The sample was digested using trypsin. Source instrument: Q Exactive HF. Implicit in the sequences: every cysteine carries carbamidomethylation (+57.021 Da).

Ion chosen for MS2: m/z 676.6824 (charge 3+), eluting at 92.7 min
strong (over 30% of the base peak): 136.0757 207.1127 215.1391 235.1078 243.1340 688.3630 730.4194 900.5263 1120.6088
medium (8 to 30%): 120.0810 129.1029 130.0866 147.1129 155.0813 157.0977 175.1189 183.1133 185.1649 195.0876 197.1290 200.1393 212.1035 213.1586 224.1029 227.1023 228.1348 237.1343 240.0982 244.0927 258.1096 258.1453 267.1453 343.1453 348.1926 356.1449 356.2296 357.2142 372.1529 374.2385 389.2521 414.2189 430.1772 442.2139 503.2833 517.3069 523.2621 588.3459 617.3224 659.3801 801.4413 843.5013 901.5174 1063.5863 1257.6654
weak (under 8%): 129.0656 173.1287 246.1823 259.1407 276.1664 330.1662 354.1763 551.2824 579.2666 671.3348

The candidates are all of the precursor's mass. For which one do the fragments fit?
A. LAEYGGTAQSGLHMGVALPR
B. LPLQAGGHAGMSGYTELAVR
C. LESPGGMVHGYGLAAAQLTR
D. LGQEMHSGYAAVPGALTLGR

Candidate C, LESPGGMVHGYGLAAAQLTR.

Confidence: 0.99
Fragment ions:
Y immonium 136.0757
int PG 155.0813
y1 175.1189
int HG 195.0876
int PGG 212.1035
a2 215.1391
int VH 237.1343
b2 243.1340
y2-NH3 259.1407
y2 276.1664
b3 330.1662
int PGGM 343.1453
y3 389.2521
int PGGMV 442.2139
y4 517.3069
int PGGMVH 579.2666
y5 588.3459
y6 659.3801
y7 730.4194
y8 843.5013
y9 900.5263
y10 1063.5863
y11 1120.6088
y12 1257.6654